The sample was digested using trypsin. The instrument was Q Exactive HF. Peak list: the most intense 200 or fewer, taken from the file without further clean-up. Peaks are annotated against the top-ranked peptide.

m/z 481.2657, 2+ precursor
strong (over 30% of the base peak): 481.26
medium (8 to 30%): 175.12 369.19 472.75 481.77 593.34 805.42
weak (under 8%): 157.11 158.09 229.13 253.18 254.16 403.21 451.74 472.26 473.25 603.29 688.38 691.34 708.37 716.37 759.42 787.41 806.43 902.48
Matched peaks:
ion	m/z
y1	175.12
y5	593.34
y6	708.37
y7	805.42
y7^2	403.21
b2	254.16
b3	369.19
b5	603.29
b6	716.37
b7	787.41
y1-H2O	157.11
y1-NH3	158.09
y2-NH3	229.13
y6-NH3	691.34
a6	688.38
a7	759.42
precursor-H2O^2	472.26
precursor-NH3^2	472.75
precursor^2	481.26
precursor-NH3^2+i	473.25
precursor^2+i	481.77
y7+i	806.43
Hits:
1) RPN(+0.98)SFLAR | 99%
Modified residues: deamidation on N3 | Calculated monoisotopic mass: 960.5141 Da | Matched intensity: 95% | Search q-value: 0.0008 | Measured neutral mass: 960.517 Da | Residues whose order the peaks leave open: S4-F5